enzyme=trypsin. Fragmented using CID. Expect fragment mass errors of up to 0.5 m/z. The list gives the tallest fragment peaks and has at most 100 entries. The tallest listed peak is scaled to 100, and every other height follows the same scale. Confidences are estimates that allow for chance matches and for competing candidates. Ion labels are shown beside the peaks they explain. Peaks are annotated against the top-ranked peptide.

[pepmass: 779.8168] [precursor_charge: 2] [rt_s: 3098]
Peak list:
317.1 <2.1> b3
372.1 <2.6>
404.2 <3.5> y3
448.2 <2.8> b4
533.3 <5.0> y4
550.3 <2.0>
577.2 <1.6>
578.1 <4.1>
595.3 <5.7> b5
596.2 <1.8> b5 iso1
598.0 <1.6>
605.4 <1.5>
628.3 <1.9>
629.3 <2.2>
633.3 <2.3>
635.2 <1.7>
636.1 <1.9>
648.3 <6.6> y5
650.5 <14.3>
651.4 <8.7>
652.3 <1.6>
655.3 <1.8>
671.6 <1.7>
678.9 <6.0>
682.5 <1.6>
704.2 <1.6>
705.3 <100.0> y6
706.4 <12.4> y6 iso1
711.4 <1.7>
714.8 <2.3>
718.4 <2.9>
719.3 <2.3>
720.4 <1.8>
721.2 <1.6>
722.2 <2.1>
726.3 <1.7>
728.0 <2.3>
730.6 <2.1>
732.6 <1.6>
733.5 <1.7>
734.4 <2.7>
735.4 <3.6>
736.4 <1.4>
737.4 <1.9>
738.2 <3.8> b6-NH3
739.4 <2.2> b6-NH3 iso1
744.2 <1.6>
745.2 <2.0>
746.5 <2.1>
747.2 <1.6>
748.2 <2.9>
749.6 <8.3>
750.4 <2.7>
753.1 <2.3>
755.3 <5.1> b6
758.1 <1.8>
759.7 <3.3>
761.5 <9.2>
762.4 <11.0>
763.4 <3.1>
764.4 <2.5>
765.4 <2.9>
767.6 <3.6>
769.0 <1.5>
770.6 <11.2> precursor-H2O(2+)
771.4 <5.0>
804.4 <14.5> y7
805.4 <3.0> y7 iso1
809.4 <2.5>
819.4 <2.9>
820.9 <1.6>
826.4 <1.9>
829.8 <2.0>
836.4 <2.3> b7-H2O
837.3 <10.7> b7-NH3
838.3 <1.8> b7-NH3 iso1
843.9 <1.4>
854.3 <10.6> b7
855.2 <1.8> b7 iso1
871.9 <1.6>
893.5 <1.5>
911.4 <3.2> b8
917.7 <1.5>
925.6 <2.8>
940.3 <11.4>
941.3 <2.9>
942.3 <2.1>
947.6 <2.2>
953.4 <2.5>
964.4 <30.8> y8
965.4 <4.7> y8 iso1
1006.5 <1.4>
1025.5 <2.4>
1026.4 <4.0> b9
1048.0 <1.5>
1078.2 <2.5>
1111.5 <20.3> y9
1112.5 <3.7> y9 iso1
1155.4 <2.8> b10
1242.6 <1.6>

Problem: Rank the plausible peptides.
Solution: SDNMFC[+57.0215]VGDETQR (0.99)

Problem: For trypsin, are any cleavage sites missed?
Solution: None were missed.

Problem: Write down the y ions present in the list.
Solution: y3, y4, y5, y6, y7, y8 and y9.

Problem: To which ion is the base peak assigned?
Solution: It is y6 at m/z 705.3: the last 6 residues (GDETQR), charge 1+.